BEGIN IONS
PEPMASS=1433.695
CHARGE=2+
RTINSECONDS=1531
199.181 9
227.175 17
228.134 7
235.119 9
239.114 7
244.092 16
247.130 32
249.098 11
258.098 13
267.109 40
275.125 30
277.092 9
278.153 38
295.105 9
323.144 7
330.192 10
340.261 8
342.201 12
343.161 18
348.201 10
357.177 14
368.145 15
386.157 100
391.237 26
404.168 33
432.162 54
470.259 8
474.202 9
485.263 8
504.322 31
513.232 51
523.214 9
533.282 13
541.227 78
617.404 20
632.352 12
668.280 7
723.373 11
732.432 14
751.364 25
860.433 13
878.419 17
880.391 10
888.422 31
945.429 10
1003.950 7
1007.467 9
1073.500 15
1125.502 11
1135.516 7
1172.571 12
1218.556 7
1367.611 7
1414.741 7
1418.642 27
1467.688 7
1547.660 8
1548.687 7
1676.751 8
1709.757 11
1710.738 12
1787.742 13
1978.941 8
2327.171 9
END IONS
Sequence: HEHHPLHGQVMDEQTMVQDILLMK, probability 99%
Modified residues: none; Molecular formula: C123H196N36O37S3; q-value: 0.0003
Annotated peaks:
- 278.153: y2+
- 391.237: y3+
- 504.322: y4+
- 617.404: y5+
- 732.432: y6+
- 267.109: b2+
- 404.168: b3+
- 541.227: b4+
- 751.364: b6+
- 888.422: b7+
- 1073.500: b9+
- 1172.571: b10+
- 1418.642: b12+
- 1003.950: b17++
- 1125.502: b19++
- 249.098: b2-H2O+
- 386.157: b3-H2O+
- 523.214: b4-H2O+
- 880.391: b15-NH3++
- 239.114: a2+
- 513.232: a4+
- 723.373: a6+
- 860.433: a7+
- 199.181: IL-CO internal
- 227.175: IL internal
- 228.134: QV internal
- 235.119: HP internal
- 244.092: QD internal
- 247.130: HH-CO internal
- 275.125: HH internal
- 323.144: HGQ internal
- 340.261: ILL internal
- 342.201: DIL internal
- 343.161: VQD internal
- 348.201: HPL internal
- 357.177: QDI internal
- 470.259: QDIL internal
- 474.202: QVMD internal
- 485.263: HHPL internal
- 533.282: PLHGQ internal
- 632.352: PLHGQV internal

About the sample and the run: Protein cleavage by trypsin. Fragmentation | HCD.